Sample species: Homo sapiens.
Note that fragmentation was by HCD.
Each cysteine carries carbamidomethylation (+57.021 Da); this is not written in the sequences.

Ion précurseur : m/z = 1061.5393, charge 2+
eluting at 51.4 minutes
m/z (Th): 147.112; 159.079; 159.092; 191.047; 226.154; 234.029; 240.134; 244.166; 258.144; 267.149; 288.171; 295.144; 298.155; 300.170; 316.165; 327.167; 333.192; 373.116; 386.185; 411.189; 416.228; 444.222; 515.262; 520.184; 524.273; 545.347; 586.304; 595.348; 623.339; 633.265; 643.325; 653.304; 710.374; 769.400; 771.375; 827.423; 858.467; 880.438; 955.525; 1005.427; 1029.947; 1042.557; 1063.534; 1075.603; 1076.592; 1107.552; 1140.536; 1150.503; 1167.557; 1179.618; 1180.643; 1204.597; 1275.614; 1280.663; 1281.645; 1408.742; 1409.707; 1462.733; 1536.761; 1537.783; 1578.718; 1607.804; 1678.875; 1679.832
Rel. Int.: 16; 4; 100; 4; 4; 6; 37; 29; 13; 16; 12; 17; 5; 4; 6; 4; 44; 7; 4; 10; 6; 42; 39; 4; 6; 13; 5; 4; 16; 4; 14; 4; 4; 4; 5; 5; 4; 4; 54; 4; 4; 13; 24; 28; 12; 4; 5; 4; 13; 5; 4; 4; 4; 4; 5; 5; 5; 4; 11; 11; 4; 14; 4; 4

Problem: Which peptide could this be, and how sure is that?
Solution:
#1 (carb)-TIWAAGAGATHSPPTDLVWK - 99%

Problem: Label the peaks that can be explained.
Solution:
- y1, 147.112
- Imm-W, 159.092
- b2-H2O, 240.134
- b2, 258.144
- IW internal, 300.170
- y2-NH3, 316.165
- y2, 333.192
- WAAG internal, 386.185
- PPTD internal, 411.189
- a3, 416.228
- b3, 444.222
- b4, 515.262
- PPTDL internal, 524.273
- y4, 545.347
- b5, 586.304
- PPTDLV internal, 623.339
- b6, 643.325
- b8, 771.375
- y7, 858.467
- y8, 955.525
- y9, 1042.557
- b12, 1167.557
- y10, 1179.618
- y11, 1280.663
- y13, 1408.742
- b15, 1462.733
- y15, 1536.761
- y16, 1607.804
- y17, 1678.875